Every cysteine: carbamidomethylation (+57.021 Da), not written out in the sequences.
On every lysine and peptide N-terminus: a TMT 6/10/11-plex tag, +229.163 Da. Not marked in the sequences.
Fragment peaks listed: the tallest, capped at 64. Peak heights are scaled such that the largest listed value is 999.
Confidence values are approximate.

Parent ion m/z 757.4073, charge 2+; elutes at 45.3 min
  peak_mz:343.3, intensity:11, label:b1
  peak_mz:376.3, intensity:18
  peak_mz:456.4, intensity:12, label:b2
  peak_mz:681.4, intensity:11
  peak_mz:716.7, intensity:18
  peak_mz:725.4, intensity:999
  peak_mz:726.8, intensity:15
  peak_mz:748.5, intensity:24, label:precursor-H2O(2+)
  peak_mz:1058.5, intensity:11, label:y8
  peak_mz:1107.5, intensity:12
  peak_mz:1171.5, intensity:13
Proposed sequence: LLSNMM(ox)LQYR (more likely than not); alternatively LLSNM(ox)MLQYR (less likely)
Too few site-determining ions to place the modification firmly.
Source protein: Proteasome subunit beta type-8 (Psmb8, P28063)
Location: 154-163
Species: Mus musculus

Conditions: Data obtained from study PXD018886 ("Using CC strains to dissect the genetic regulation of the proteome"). The specimen is from Mus musculus. The sample: material: liver; strain: Collaborative Cross inbred strains (mixed); mixed: 10 Collaborative Cross mice of both sexes plus pooled reference channel. For digestion, trypsin was used. Setup: Orbitrap Fusion Lumos, CID. Fragment tolerance: 0.5 m/z.